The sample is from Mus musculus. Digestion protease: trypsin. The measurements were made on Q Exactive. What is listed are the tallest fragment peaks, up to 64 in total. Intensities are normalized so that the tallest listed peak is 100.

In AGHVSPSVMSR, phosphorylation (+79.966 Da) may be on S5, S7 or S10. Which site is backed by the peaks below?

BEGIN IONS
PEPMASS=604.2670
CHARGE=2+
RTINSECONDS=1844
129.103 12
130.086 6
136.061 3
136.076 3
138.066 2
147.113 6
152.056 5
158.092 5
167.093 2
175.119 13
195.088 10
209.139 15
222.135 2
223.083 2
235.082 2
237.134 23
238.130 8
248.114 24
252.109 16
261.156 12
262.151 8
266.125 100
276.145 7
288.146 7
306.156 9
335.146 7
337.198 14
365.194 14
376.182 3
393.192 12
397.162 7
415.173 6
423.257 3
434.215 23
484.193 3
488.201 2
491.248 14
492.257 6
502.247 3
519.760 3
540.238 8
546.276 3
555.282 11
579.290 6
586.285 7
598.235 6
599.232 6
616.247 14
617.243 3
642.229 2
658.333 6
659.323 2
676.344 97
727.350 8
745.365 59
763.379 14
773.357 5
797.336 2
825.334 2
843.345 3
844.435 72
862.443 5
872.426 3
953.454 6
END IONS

The ion evidence from y5 at 579.290 and y6 at 676.344 matches a modified S5 and not a modification on S7. With the modification on S5 there is a fit to y2 at 262.151, y3 at 393.192 and y6 at 676.344; with it on S10 there is not. The answer is S5, corresponding to AGHVS[+79.9663]PSVMSR.

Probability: 99%
Interpreted peaks: 158.092 -> y1-17 | 167.093 -> internal GH-28 | 175.119 -> y1 | 195.088 -> internal GH | 209.139 -> internal HV-28 | 237.134 -> internal HV | 238.130 -> a3 | 248.114 -> b3-18 | 262.151 -> y2 | 266.125 -> b3 | 337.198 -> a4 | 365.194 -> b4 | 393.192 -> y3 | 434.215 -> b5-98 | 491.248 -> y9-98^2 | 492.257 -> y4 | 519.760 -> y10-98^2 | 540.238 -> y9^2 | 555.282 -> precursor-98^2 | 579.290 -> y5 | 658.333 -> y6-18 | 659.323 -> y6-17 | 676.344 -> y6 | 745.365 -> y7-98 | 797.336 -> b8-18 | 825.334 -> y7-18 | 843.345 -> y7 | 844.435 -> y8-98